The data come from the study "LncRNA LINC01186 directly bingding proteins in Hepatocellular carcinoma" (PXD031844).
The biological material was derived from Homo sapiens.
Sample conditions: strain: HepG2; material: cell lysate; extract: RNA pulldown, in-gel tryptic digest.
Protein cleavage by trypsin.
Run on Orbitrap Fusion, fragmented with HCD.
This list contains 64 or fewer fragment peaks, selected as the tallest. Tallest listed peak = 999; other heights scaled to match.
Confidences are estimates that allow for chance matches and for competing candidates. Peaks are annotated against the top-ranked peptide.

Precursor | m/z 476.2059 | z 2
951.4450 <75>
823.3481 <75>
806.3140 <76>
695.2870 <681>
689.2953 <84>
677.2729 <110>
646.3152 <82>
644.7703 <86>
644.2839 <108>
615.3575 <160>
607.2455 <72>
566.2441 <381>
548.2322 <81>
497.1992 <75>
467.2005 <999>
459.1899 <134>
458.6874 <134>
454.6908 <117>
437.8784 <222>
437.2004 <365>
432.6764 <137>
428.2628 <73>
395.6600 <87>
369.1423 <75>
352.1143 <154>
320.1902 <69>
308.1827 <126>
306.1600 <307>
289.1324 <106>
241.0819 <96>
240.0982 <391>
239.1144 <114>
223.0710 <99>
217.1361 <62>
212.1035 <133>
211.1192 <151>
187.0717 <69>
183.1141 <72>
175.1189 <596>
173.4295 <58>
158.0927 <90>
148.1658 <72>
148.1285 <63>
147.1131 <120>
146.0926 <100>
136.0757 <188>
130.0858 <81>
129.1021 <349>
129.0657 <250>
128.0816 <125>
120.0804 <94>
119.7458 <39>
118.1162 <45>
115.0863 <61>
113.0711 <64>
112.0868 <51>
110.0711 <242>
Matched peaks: precursor-18^2 = 467.2005 | y5 = 695.2870 | y1 = 175.1189 | b2-17 = 240.0982 | y4 = 566.2441 | y3 = 437.2004 | y2 = 306.1600 | b2-18 = 239.1144 | y5-18 = 677.2729 | y2-17 = 289.1324 | y1-17 = 158.0927 | y4-18 = 548.2322 | y6-17 = 806.3140 | b4-18 = 497.1992 | b3-17 = 369.1423 | y6 = 823.3481 | immonium R-17 = 112.0868
Possible sequences:
  QQEEMMR, 99%
Monoisotopic mass: 950.3950 Da
Precursor error: +2.4 ppm
Share of listed intensity explained: 50%
Bonds covered: 6 of 6
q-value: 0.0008
Protein match: Non-POU domain-containing octamer-binding protein (NONO, Q15233)
Protein positions: 358-364
Protein's organism: Homo sapiens
Precursor neutral mass: 950.397 Da
Order taken from the database: none